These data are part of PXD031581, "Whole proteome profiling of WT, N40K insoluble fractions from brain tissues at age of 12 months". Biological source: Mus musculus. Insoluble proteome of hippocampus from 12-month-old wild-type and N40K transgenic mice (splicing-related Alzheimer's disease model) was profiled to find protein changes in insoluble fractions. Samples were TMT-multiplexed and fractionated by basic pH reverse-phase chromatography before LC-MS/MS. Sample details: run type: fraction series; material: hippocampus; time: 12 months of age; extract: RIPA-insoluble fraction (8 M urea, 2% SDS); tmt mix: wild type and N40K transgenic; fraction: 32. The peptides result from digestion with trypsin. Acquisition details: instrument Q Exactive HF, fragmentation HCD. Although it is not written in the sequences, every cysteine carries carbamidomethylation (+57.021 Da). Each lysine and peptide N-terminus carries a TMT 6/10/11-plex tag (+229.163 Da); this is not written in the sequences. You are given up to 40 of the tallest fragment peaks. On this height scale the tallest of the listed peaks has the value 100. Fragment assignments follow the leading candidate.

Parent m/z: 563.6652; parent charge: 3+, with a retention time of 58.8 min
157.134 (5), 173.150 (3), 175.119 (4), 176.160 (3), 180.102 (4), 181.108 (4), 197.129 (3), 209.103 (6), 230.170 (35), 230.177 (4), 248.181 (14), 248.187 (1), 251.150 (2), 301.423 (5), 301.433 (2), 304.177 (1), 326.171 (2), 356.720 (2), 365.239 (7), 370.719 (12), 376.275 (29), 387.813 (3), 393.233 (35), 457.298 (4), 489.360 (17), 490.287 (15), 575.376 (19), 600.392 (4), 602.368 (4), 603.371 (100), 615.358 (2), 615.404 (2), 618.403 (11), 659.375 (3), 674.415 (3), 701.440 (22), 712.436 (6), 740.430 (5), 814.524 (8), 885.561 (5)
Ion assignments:
181.108 internal HA-CO
209.103 internal HA
230.170 whole tag
251.150 internal LH
365.239 a1
370.719 b4^2+
376.275 y1
393.233 b1
489.360 y2
490.287 b2
575.376 a3
600.392 y3-H2O
603.371 b3
618.403 y3
701.440 y4-CH4SO
712.436 a4
740.430 b4
814.524 y5-CH4SO
885.561 y6-CH4SO
Proposed sequence: YPLHAIM(ox)EIK [99%]
Elemental formula: C73[13C]8H131N15[15N]2O19S; Calculated mass: 1687.9737 Da; Bond coverage: 7 of 9; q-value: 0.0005; Order not shown by the fragments: A5-M7